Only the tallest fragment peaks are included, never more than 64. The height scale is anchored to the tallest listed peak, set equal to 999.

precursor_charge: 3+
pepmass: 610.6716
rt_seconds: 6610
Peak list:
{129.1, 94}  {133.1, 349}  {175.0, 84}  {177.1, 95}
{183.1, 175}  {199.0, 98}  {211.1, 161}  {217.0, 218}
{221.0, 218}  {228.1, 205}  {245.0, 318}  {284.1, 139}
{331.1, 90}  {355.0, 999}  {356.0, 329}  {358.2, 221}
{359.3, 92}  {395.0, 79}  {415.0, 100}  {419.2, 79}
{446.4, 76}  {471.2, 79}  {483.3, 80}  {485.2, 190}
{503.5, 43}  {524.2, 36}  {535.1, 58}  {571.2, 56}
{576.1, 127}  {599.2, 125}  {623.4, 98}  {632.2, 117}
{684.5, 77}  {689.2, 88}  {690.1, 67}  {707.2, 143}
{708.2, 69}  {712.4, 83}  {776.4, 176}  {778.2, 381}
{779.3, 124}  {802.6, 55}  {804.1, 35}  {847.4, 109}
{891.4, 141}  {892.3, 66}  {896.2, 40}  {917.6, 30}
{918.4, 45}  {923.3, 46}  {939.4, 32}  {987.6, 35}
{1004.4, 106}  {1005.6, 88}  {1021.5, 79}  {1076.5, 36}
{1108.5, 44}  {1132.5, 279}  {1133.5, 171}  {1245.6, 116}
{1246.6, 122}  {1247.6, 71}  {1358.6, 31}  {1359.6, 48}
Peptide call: LNPFILGALIAMYEHK 99%
Calculated mass: 1828.9910 Da | Intensity explained: 33% | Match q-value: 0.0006 | Order not fixed by the main ion series: L1-N2, P3-F4, G7-A8, Y13-E14, H15-K16
Fragment ions: 778.2 = y6, 1132.5 = y10, 228.1 = b2, 1133.5 = y10 13C, 211.1 = b2-NH3, 707.2 = y5, 891.4 = y7, 284.1 = y2, 576.1 = y4, 779.3 = y6 13C, 1245.6 = y11, 1004.4 = y8, 623.4 = y11 2+, 129.1 = y1-H2O, 689.2 = y5-H2O, 395.0 = y3-H2O, 708.2 = y5 13C, 892.3 = y7 13C, 535.1 = y14 3+, 939.4 = b9, 1358.6 = y12

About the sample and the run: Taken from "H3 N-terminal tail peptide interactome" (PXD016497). Species of origin: Xenopus laevis. Experimental condition: material: egg extract; extract: biotinylated H3.3 N-terminal tail peptide pull-down, streptavidin beads. The digestion used trypsin. Acquired on Orbitrap Fusion with HCD. Expect fragment mass errors of up to 0.5 m/z.